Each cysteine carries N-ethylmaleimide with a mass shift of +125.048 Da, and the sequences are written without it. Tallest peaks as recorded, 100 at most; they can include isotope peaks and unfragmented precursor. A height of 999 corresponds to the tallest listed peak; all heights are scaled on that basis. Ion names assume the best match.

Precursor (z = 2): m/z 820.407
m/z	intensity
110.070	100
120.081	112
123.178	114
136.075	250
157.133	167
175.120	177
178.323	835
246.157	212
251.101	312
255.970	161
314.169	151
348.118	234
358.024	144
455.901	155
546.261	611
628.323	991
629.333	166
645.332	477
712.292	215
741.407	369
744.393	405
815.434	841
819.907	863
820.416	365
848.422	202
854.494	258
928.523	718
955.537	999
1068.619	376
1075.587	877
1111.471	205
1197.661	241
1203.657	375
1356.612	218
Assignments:
175.120	y1
246.157	y2
546.261	y5
645.332	y6
744.393	y7
815.434	y8
928.523	y9
1075.587	y10
1203.657	y11
712.292	b6
348.118	b3-H2O
251.101	a2
120.081	F immonium
136.075	Y immonium
ID: DYSAQFLAVVGQDAR
Est. probability: 99%
Other contenders: none
PTMs: none
Chemical formula: C72H110N20O24
Calculated mass: 1638.8002 Da
Explained intensity: 45%
Backbone bonds with an ion: 9 of 14
Peptide ends: one end was not made by the enzyme

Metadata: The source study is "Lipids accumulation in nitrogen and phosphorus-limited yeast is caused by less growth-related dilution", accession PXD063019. Species in the dataset: Yarrowia lipolytica and Rhodotorula toruloides. The sample: strain: IFO0880; material: cells; method: label-free data-dependent acquisition, Orbitrap Fusion Lumos. Digest: trypsin. The fragmentation method was HCD.